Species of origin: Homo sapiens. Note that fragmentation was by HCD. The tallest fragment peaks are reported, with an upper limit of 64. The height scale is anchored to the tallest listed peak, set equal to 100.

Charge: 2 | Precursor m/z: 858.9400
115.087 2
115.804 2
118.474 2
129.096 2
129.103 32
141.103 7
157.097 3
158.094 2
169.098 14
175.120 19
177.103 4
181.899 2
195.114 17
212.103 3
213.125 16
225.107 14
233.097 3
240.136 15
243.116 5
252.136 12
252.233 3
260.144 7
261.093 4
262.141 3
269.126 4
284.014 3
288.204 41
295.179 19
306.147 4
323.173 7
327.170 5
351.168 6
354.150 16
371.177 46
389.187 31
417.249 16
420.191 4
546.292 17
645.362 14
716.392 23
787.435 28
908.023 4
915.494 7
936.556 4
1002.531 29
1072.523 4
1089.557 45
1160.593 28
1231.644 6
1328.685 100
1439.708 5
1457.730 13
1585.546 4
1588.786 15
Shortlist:
* KMEPAASSQAAVEELR, firm, 99%
Formula: C71H121N21O26S
Theoretical neutral mass: 1715.8512 Da
Mass error: +8.3 ppm
Protein: SH3 domain-containing kinase-binding protein 1 (SH3KBP1, Q96B97)
Location: 598-613
Organism: Homo sapiens
Precursor neutral mass: 1715.865 Da
Residues whose order the peaks leave open: none
Assignments: {"y(1)": 175.12, "y(2)": 288.20, "y(3)": 417.25, "y(4)": 546.29, "y(5)": 645.36, "y(6)": 716.39, "y(7)": 787.44, "y(8)": 915.49, "y(9)": 1002.53, "y(10)": 1089.56, "y(11)": 1160.59, "y(12)": 1231.64, "y(13)": 1328.69, "y(14)": 1457.73, "y(15)": 1588.79, "b(2)": 260.14, "b(3)": 389.19, "b(11)": 1072.52, "y(1)-NH3": 158.09, "y(14)-H2O": 1439.71, "b(2)-NH3": 243.12, "b(3)-H2O": 371.18, "int. PA-CO": 141.10, "int. PA": 169.10, "int. ME-CO": 233.10, "int. PAA": 240.14, "int. ME": 261.09, "int. PAAS": 327.17}